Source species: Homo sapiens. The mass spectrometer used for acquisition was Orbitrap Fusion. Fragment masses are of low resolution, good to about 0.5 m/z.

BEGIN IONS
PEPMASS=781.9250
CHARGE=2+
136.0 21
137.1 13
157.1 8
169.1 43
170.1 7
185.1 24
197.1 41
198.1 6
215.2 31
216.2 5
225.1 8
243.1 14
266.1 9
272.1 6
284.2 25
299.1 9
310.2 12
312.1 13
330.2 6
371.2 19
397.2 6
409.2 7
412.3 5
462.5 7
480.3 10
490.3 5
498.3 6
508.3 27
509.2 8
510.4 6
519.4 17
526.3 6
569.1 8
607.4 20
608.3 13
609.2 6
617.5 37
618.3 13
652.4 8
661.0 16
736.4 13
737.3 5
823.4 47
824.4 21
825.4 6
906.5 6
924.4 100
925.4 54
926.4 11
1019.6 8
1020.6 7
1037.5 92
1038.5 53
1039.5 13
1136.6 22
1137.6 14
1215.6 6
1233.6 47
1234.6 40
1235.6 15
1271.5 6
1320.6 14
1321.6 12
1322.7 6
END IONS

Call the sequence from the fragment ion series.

The precursor ion at m/z 781.9250 carries charge 2+, so its neutral mass is 1561.835 Da.

y series, C-terminal residue first, counted from water plus a proton (19.018):
y? 185.1: +166.1 = unidentified residues
y? 284.2: +99.1 = V
y? 371.2: +87.0 = S
y? 607.4: +236.2 = perhaps H + V (order unknown)
y? 736.4: +129.0 = E
y? 823.4: +87.0 = S
y? 924.4: +101.0 = T
y? 1037.5: +113.1 = L/I
y? 1136.6: +99.1 = V
y? 1233.6: +97.0 = P
y? 1320.6: +87.0 = S
Last y -> MH+ (whole peptide): 242.2 = perhaps E + L/I, or K/Q + N (order unknown)

b series, read from the N-terminus, starting from a proton (1.007):
b2 243.1: +242.1 = perhaps E + L/I, or K/Q + N (order unknown)
b3 330.2: +87.1 = S
b5 526.3: +196.1 = perhaps P + V (order unknown)

What the steps support is {242.1}SPVLTSE{236.2}SV{166.1}; they leave the rest open. I and L are not distinguished.

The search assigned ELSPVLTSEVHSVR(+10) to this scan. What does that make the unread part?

- EL: calculated 242.127, observed 242.1
- VH: calculated 236.127, observed 236.2
- R(+10): calculated 166.109, observed 166.1
Total: 1561.834 Da calculated, 1561.835 Da from the precursor.

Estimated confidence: 0.99
Annotation: y8 = 924.4, y9 = 1037.5, y8 13C = 925.4, y9 13C = 1038.5, y7 = 823.4, y11 = 1233.6, y11 13C = 1234.6, y11++ = 617.5, a2 = 215.2, y4 or b5-H2O = 508.3, y2 = 284.2, y1 = 185.1, y10 = 1136.6, y7 13C = 824.4, y5 = 607.4, y3 = 371.2, y9++ = 519.4, y12++ = 661.0, y12 = 1320.6, y10 13C = 1137.6, b2 = 243.1, y6 = 736.4, b3-H2O = 312.1, y12 13C = 1321.6, y2-H2O = 266.1, b2-H2O = 225.1, y9-H2O = 1019.6, y10++ = 569.1, b4-H2O = 409.2, y8-H2O = 906.5, b3 = 330.2, b5 = 526.3, y11-H2O = 1215.6, a5 = 498.3, y7++ = 412.3, y4-H2O = 490.3, y6 13C = 737.3